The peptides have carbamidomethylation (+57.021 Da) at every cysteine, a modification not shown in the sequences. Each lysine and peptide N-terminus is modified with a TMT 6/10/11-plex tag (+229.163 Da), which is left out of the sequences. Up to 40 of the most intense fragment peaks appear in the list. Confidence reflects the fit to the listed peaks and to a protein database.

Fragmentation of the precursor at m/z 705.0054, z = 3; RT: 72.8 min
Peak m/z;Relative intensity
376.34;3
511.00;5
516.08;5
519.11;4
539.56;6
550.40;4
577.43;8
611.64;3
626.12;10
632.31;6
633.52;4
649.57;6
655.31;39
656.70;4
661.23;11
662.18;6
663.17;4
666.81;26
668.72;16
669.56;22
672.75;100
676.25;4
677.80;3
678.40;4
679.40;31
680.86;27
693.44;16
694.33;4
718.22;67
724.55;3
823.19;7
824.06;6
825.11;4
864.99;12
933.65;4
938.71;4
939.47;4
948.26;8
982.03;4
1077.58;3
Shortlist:
1) HIEDS[Phospho]GEKPNTFSN	0.98
Mods: phosphorylation on S5
Mass error: +0.6 ppm
Backbone bonds with an ion: 4 of 13
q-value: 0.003
Organism: Mus musculus
Precursor neutral mass: 2111.994 Da
Explained peaks:
672.75 precursor-H3PO4³⁺
718.22 b8²⁺
679.40 y6
668.72 b8-H3PO4²⁺
864.99 b11-H2O²⁺ or y13-H2O²⁺
661.23 y6-H2O or b13³⁺
626.12 b12-H2O³⁺
948.26 b6
724.55 b4
1077.58 b7

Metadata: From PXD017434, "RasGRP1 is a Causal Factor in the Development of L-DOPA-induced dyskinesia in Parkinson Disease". The biological source of the sample is Mus musculus. Sample details: material: striatum; treatment: L-DOPA; extract: phosphopeptide enrichment (Fe-NTA). Proteolytic enzyme: trypsin. Data were collected with CID fragmentation on Orbitrap Fusion. The fragment scans are low resolution (about ±0.5 m/z).